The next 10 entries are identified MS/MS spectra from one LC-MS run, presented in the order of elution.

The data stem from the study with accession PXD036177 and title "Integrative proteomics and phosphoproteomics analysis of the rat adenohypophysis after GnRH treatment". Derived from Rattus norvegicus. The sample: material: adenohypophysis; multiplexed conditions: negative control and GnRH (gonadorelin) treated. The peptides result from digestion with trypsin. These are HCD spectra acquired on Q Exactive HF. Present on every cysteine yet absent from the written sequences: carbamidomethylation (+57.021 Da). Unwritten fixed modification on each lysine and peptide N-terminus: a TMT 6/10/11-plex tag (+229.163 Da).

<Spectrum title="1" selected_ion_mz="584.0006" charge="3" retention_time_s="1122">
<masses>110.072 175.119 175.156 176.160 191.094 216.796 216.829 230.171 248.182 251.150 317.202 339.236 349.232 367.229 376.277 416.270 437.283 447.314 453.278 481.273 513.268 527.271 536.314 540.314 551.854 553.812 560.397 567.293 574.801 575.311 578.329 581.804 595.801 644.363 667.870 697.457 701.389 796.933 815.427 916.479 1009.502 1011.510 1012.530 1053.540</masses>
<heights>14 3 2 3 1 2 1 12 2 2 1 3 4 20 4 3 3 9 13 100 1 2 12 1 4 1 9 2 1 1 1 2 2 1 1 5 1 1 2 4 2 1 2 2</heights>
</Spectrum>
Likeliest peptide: SVPMGNTHHLAK (confidence 99%)
Calculated monoisotopic mass: 1748.9762 Da; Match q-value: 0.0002
Identified fragments: imm H at 110.07, cleaved tag at 230.17, y2 at 447.31, y3 at 560.40, y4 at 697.46, y1 at 376.28, b7 at 916.48, y4(2+) at 349.23, b2 at 416.27, b9(2+) at 595.80, b6 at 815.43, b8 at 1053.54, b8(2+) at 527.27, y10(2+) at 667.87, precursor-17(3+) at 578.33, b1 at 317.20, b5 at 701.39, y8(2+) at 553.81, b4 at 644.36

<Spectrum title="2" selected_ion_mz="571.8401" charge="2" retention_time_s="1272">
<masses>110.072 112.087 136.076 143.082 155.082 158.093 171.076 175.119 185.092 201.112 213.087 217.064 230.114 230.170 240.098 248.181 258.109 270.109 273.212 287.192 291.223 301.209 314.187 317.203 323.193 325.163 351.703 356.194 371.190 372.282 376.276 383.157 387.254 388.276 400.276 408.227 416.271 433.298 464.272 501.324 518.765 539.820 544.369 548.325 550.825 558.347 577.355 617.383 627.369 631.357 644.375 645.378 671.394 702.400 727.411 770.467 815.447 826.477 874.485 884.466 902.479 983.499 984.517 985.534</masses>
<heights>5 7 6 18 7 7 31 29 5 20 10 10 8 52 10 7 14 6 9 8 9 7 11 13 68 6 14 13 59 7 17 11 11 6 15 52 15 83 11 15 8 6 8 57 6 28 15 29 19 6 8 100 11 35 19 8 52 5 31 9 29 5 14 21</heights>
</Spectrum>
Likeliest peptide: SVPASVPTR (confidence 90%)
Calculated monoisotopic mass: 1141.6658 Da; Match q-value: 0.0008
Identified fragments: cleaved tag at 230.17, y1 at 175.12, y7 at 727.41, b2 at 416.27, b1 at 317.20, y3-17 at 356.19, b5 at 671.39, b6 at 770.47, imm R-17 at 112.09, y1-17 at 158.09, a2 at 388.28, y8 at 826.48

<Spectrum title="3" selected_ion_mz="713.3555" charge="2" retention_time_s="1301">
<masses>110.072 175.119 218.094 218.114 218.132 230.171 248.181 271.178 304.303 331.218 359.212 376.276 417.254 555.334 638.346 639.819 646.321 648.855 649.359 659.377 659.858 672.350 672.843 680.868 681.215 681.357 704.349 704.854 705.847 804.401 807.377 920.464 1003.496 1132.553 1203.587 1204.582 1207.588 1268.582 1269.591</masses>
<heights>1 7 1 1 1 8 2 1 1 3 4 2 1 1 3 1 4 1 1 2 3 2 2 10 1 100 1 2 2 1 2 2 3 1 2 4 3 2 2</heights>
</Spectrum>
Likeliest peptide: EM(ox)LANCSSLR (confidence 90%)
Calculated monoisotopic mass: 1424.6955 Da; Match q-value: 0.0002
Identified fragments: precursor-64(2+) at 681.36, cleaved tag at 230.17, y1 at 175.12, b1 at 359.21, a1 at 331.22, y9-64 at 1003.50, y7 at 807.38, precursor-17(2+) at 704.85, b4-18 at 672.35, y8 at 920.46, b3-64 at 555.33, b5 at 804.40, precursor-18(2+) at 704.35, y2-17 at 271.18

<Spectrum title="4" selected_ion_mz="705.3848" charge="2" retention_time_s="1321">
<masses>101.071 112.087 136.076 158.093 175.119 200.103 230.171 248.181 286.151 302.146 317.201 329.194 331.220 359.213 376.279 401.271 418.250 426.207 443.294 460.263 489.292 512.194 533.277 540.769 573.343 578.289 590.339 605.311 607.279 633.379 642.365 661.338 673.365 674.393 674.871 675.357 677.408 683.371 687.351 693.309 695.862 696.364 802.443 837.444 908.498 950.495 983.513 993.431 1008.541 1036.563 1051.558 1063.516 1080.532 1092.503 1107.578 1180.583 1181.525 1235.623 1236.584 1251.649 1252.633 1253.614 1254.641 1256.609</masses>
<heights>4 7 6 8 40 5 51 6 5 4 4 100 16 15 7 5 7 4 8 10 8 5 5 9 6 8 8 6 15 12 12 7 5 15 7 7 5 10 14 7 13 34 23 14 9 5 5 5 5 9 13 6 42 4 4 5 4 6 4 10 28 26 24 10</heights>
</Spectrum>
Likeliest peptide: ETLTYAQAQR (confidence 99%)
Calculated monoisotopic mass: 1408.7513 Da; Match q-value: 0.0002
Identified fragments: cleaved tag at 230.17, y1 at 175.12, precursor-18(2+) at 696.36, a1 at 331.22, b1 at 359.21, b4 at 674.39, b5 at 837.44, y9 at 1051.56, b2 at 460.26, b6 at 908.50, b7 at 1036.56, y1-17 at 158.09, imm R-17 at 112.09, b3 at 573.34, b9 at 1235.62, imm Y at 136.08, y8 at 950.50, y2-17 at 286.15, imm Q at 101.07, b8 at 1107.58

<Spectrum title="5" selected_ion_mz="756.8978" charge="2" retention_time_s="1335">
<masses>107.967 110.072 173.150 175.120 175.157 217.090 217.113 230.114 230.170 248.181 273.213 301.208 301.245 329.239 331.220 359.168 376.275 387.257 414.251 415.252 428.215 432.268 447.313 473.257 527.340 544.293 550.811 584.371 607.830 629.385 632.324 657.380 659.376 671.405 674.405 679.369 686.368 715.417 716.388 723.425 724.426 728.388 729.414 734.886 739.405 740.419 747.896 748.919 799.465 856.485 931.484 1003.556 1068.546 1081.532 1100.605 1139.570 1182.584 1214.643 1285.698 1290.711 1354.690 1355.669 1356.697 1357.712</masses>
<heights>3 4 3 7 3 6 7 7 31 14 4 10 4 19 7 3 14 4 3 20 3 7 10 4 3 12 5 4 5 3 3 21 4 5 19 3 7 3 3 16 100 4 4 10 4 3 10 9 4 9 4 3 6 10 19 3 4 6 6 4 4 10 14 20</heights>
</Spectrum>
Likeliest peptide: TTPYSSTGLGGSR (confidence 90%)
Calculated monoisotopic mass: 1511.7783 Da; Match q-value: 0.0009
Identified fragments: cleaved tag at 230.17, y11 at 1081.53, precursor-18(2+) at 747.90, b2 at 432.27, y1 at 175.12, b1 at 331.22, y12 at 1182.58, y4-17 at 359.17

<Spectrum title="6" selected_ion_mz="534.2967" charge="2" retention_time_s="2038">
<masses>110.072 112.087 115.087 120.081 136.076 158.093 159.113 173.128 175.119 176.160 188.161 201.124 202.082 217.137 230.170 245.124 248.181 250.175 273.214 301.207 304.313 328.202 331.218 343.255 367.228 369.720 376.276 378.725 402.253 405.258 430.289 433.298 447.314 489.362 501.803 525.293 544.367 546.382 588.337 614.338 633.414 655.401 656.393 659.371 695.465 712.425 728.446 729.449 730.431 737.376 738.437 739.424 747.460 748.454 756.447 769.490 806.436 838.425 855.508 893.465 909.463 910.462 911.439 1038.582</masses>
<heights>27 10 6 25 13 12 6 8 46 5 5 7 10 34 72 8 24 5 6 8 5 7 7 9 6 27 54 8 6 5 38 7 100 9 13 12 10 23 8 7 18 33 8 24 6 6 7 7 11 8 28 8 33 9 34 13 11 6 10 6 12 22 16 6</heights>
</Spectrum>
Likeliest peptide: TAWAFSR (confidence 98%)
Calculated monoisotopic mass: 1066.5763 Da; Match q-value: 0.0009
Identified fragments: cleaved tag at 230.17, y1 at 175.12, imm F at 120.08, b4 at 659.37, y1-17 at 158.09, precursor-18(2+) at 525.29, b5 at 806.44, imm R-17 at 112.09, y6 at 737.38, b3 at 588.34, y2-17 at 245.12, b1 at 331.22, b6 at 893.47, b2 at 402.25
Looks chimeric with: LSPQTVNSVAK [z=3] - y1 at 376.28, b2 at 430.29, y2 at 447.31, y3 at 546.38, y4 at 633.41, b4 at 655.40, y5 at 747.46, b5 at 756.45, b6 at 855.51

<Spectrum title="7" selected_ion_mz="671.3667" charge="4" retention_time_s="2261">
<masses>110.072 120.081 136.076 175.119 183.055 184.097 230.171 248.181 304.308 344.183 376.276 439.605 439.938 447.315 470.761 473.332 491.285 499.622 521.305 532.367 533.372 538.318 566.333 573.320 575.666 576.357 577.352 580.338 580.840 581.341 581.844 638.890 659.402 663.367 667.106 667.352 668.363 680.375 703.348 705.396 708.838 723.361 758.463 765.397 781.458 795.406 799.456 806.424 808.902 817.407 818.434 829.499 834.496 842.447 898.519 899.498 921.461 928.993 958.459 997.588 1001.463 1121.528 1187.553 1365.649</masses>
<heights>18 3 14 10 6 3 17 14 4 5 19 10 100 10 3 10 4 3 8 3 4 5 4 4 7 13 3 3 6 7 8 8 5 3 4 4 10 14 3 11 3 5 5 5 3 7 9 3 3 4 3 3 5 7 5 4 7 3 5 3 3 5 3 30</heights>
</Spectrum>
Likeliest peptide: EKEKDPFYYDYQTLR (confidence 99%)
Calculated monoisotopic mass: 2681.4310 Da; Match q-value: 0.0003
Identified fragments: b5(3+) at 439.94, y10 at 1365.65, cleaved tag at 230.17, imm Y at 136.08, y5 at 680.38, y1 at 175.12, b10(3+) at 668.36, b7(3+) at 521.31, b8(3+) at 575.67, y6 at 795.41, b12(3+) at 765.40, y7 at 958.46, b5(2+) at 659.40, y8 at 1121.53, precursor-17(4+) at 667.11, precursor-17(4+) M+1 at 667.35, imm F at 120.08, b7(2+) at 781.46

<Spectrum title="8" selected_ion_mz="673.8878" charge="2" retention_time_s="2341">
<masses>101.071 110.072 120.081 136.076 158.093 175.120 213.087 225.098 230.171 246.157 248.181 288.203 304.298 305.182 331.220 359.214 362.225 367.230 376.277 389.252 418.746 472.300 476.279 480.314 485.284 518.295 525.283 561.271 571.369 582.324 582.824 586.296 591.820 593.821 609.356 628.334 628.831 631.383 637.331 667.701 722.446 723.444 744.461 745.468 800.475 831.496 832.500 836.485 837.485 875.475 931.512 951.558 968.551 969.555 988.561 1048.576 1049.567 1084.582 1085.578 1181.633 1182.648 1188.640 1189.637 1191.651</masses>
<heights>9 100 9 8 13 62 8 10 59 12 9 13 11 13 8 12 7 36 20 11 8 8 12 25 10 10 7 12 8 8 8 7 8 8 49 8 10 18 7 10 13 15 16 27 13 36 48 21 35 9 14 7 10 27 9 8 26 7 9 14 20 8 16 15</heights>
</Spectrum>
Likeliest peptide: ELVTQMIQR (confidence 90%)
Calculated monoisotopic mass: 1345.7591 Da; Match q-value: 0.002
Identified fragments: y1 at 175.12, cleaved tag at 230.17, b6 at 931.51, y1-17 at 158.09, b5 at 800.48, b1 at 359.21, y7 at 875.48, imm Q at 101.07, y8 at 988.56, a1 at 331.22, b2 at 472.30, b3 at 571.37
Looks chimeric with: HLEINPDHSIIETLR [z=3] - y2 at 288.20, y3 at 389.25, b2 at 480.31, y4 at 518.30, b3 at 609.36, y5 at 631.38, b4 at 722.45, y6 at 744.46, y7 at 831.50, b5 at 836.49, y8 at 968.55

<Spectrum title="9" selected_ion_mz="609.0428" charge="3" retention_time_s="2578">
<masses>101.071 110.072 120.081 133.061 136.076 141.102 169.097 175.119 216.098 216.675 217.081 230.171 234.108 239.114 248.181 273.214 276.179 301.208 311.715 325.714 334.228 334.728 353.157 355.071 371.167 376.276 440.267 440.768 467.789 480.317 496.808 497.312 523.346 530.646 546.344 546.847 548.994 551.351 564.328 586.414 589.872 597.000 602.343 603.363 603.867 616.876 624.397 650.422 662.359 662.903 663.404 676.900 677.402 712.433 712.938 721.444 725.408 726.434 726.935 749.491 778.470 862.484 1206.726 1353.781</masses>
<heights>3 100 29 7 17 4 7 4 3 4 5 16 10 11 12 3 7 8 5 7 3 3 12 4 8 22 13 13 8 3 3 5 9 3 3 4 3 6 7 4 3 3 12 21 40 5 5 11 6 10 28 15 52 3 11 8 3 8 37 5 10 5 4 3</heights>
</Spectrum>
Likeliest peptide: LHAVVQGLGPTFK (confidence 99%)
Calculated monoisotopic mass: 1824.1027 Da; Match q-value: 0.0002
Identified fragments: imm H at 110.07, imm F at 120.08, y1 at 376.28, precursor-17(3+) at 603.36, cleaved tag at 230.17, b4 at 650.42, y5 at 778.47, y2 at 523.35, y4 at 721.44, b7(2+) at 467.79, b4(2+) at 325.71, b3(2+) at 276.18, b3 at 551.35, b5 at 749.49, y3 at 624.40, imm Q at 101.07, b2 at 480.32

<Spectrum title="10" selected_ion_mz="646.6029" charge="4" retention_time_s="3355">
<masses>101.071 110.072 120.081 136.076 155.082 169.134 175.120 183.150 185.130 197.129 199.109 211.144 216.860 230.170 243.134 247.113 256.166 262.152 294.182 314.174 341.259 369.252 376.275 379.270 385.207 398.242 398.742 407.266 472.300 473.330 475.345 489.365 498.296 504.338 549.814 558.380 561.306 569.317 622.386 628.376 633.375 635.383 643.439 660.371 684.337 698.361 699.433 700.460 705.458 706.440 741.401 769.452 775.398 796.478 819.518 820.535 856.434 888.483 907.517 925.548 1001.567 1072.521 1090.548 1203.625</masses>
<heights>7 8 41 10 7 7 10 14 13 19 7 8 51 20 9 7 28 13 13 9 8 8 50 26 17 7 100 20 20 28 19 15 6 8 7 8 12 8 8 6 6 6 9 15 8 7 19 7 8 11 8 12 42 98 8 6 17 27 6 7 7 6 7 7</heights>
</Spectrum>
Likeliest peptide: LEPGDDFSLIQQEIFM(ox)VK (confidence 90%)
Calculated monoisotopic mass: 2582.3708 Da; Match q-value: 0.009
Identified fragments: y1 at 376.28, imm F at 120.08, b2 at 472.30, cleaved tag at 230.17, y2 at 475.35, b6 at 856.43, y7-18(2+) at 561.31, y4 at 769.45, b5 at 741.40, y3-64 at 558.38, y3 at 622.39, y4-64 at 705.46, b8 at 1090.55, imm Q at 101.07, b9 at 1203.63, b8-18 at 1072.52
Looks chimeric with: LSYLLM(ox)CLESAVHR [z=3] - y1 at 175.12, y5 at 569.32, y6 at 698.36, b4 at 706.44, b5 at 819.52